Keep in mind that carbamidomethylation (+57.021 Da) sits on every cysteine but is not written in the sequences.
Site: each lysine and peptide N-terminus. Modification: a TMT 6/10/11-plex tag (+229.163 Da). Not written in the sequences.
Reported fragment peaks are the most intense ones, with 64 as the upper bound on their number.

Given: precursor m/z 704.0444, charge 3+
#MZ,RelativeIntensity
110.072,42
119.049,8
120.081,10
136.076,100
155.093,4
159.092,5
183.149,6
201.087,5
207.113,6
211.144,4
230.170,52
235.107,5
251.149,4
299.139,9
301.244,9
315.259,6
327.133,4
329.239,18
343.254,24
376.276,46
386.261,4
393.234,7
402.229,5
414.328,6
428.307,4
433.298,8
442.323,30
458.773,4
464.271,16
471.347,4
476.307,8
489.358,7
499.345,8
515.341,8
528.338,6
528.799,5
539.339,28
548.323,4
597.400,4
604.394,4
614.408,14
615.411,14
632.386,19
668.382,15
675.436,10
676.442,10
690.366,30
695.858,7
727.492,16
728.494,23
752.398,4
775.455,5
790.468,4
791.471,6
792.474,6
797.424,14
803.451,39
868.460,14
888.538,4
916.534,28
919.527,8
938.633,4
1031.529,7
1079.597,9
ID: YAPELLYYAEEYK (confidence 99%)
Theoretical neutral mass: 2109.1076 Da
Explained intensity: 53%
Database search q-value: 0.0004
From protein: Albumin (ALB, P49064)
Protein positions: 174-186
Organism: Felis catus
Measured neutral mass: 2109.111 Da
Cleavage: one end was not made by the enzyme
Assignments: y1 (376.276) | y2 (539.339) | y3 (668.382) | y4 (797.424) | y5 (868.460) | y6 (1031.529) | b1 (393.234) | b2 (464.271) | b4 (690.366) | b5 (803.451) | b6 (916.534) | b7 (1079.597) | a5 (775.455) | a6 (888.538) | AE internal (201.087) | YA-CO internal (207.113) | YA internal (235.107) | YY-CO internal (299.139) | YY internal (327.133) | imm Y (136.076) | whole tag (230.170)

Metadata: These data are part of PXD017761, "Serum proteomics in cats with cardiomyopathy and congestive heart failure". This sample is of Felis catus origin. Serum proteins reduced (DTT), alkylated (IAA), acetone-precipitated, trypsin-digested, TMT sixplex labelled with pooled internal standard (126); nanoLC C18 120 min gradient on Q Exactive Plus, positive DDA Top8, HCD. The sample: material: serum. Enzymatic digestion was performed using trypsin.